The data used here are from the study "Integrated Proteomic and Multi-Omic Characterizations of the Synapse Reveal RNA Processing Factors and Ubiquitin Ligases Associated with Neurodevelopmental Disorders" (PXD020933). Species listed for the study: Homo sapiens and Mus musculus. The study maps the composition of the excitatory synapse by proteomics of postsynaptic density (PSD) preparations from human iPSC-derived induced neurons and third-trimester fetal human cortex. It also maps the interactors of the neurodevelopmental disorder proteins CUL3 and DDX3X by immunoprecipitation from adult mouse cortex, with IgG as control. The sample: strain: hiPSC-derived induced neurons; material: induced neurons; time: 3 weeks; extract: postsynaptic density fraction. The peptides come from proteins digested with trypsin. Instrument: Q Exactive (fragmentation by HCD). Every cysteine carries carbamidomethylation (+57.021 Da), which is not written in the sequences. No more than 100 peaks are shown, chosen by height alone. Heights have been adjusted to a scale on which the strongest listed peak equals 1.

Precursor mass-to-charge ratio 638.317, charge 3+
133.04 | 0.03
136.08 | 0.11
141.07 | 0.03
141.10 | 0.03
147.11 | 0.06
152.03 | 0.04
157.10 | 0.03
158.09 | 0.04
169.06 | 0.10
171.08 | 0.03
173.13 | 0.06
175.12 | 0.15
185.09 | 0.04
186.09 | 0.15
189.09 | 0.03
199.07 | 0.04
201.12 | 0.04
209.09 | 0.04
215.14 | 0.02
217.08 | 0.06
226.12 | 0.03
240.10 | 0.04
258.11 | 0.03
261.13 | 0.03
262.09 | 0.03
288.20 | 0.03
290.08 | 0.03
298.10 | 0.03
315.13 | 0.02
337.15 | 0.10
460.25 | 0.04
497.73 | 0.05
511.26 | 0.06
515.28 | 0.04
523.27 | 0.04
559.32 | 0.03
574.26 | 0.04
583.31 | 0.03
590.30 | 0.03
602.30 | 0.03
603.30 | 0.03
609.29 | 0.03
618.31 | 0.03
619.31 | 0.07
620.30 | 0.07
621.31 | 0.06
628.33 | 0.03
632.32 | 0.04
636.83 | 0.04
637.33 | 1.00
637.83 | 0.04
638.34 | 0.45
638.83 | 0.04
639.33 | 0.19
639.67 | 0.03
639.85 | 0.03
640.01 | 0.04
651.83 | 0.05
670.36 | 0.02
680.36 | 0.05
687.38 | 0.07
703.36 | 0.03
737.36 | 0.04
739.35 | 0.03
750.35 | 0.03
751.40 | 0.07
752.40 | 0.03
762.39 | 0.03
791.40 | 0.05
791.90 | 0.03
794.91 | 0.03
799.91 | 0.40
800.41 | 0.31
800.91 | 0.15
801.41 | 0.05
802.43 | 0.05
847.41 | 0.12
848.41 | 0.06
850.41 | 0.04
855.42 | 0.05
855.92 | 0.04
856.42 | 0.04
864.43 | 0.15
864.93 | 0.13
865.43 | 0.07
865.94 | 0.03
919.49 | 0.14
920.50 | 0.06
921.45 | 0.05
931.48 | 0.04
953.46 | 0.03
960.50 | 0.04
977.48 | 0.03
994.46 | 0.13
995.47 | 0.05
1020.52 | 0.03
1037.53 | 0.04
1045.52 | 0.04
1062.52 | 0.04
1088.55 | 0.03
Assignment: GQEPARADQLCQQE(+14.02)LR (0.85); or another sequence or form (0.15)
Modifications: methylation on E14
Molecular formula: C77H129N27O28S
Calculated monoisotopic mass: 1911.9221 Da
Explained intensity: 38%
Cleavages seen: 11 of 15
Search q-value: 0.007
Measured neutral mass: 1911.929 Da
Order taken from the database: P4-A7, Q13-E14
Interpreted peaks: 175.12: y1; 288.20: y2; 559.32: y4; 687.38: y5; 847.41: y6; 960.50: y7; 1088.55: y8; 602.30: y9^2; 799.91: y13^2; 864.43: y14^2; 619.31: y15^3; 186.09: b2; 315.13: b3; 953.46: b9; 670.36: y5-17; 791.40: y13-17^2; 855.42: y14-18^2; 169.06: b2-17; 298.10: b3-17; 158.09: a2; 632.32: parent-18^3; 511.26: int(PARAD); 133.04: imm(C(cam)); 791.90: y13-17^2 iso1; 800.41: y13^2 iso1; 800.91: y13^2 iso2; 801.41: y13^2 iso3; 848.41: y6 iso1; 855.92: y14-18^2 iso1; 856.42: y14-18^2 iso2; 864.93: y14^2 iso1; 865.43: y14^2 iso2; 865.94: y14^2 iso3